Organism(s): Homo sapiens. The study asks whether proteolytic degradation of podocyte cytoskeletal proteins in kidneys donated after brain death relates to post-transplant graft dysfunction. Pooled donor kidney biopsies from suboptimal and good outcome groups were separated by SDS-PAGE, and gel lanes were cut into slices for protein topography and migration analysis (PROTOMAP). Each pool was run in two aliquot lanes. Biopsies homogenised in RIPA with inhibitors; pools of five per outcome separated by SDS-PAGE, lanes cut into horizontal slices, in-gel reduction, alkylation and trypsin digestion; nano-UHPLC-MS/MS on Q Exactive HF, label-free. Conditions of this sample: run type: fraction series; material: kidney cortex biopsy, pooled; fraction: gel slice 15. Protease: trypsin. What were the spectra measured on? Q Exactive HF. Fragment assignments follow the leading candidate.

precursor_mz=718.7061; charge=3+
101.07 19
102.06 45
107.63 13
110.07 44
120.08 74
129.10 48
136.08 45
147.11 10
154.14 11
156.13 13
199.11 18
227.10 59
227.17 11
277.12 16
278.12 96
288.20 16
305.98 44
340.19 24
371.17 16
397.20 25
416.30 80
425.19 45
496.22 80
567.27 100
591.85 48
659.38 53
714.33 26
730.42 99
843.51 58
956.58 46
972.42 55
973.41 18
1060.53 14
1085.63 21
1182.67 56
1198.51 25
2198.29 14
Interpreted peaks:
- immonium Q, 101.07
- immonium E, 102.06
- immonium H, 110.07
- immonium F, 120.08
- y1-H2O, 129.10
- y1, 147.11
- int EP-CO, 199.11
- int EP, 227.10
- int LL, 227.17
- int FE, 277.12
- b3, 278.12
- int PEL, 340.19
- a4, 397.20
- y3, 416.30
- b4, 425.19
- b5, 496.22
- b6, 567.27
- y10^2, 591.85
- y5, 659.38
- b7, 714.33
- y6, 730.42
- y7, 843.51
- y8, 956.58
- b9, 972.42
- y9, 1085.63
- y10, 1182.67
- b11, 1198.51
Best candidate: [+26.0157]-GGHFAAFEEPELLAQDIRK
Posterior probability: 0.90
Intensity explained: 86%
Bond coverage: 13 of 18
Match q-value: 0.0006
Source protein: Epoxide hydrolase 1 (EPHX1, P07099)
Precursor neutral mass: 2153.096 Da